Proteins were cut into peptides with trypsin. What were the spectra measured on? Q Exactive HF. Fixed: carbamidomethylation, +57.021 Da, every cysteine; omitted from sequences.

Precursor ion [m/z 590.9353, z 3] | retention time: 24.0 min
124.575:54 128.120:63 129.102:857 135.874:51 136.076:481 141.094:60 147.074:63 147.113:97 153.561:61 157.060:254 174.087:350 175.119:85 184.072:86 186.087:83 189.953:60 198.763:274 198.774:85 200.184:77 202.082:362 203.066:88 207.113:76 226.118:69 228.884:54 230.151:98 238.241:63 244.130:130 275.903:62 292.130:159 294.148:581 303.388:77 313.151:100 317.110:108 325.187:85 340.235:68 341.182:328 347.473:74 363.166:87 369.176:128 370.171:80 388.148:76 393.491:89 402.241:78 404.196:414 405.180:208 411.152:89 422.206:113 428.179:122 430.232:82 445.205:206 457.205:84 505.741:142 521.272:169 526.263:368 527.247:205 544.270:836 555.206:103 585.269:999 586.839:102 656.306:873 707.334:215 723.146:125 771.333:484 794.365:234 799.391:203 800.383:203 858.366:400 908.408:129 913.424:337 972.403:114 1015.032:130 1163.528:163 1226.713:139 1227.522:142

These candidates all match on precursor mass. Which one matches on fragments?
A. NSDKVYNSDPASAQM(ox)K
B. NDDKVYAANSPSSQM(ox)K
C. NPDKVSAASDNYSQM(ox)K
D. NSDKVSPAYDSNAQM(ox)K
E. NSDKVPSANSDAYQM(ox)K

The peptide is NSDKVPSANSDAYQM(ox)K (E). Per candidate, the matched b and y ions number 10 for A, 3 for B, 3 for C, 11 for D and 15 for E.

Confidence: 99%
Peak assignments:
| m/z | ion |
|---|---|
| 129.102 | y(1)-H2O |
| 136.076 | Y immonium |
| 147.113 | y(1) |
| 174.087 | a(2) |
| 184.072 | b(2)-H2O |
| 186.087 | int. AN |
| 202.082 | b(2) |
| 203.066 | int. SD |
| 230.151 | y(2)-CH4SO |
| 244.130 | int. DK |
| 292.130 | int. YQ |
| 294.148 | y(2) |
| 317.110 | b(3) |
| 363.166 | int. AYQ |
| 370.171 | int. PSAN |
| 388.148 | int. ANSD |
| 404.196 | y(3)-H2O |
| 405.180 | y(3)-NH3 |
| 422.206 | y(3) |
| 428.179 | b(4)-NH3 |
| 430.232 | int. SDKV |
| 445.205 | b(4) |
| 457.205 | int. PSANS |
| 521.272 | y(4)-CH4SO |
| 526.263 | b(5)-H2O |
| 527.247 | b(5)-NH3 |
| 544.270 | b(5) |
| 585.269 | y(4) |
| 656.306 | y(5) |
| 707.334 | y(6)-CH4SO |
| 771.333 | y(6) |
| 794.365 | y(7)-CH4SO |
| 799.391 | b(8) |
| 858.366 | y(7) |
| 908.408 | y(8)-CH4SO |
| 913.424 | b(9) |
| 972.403 | y(8) |
| 1163.528 | y(11)-CH4SO |
| 1227.522 | y(11) |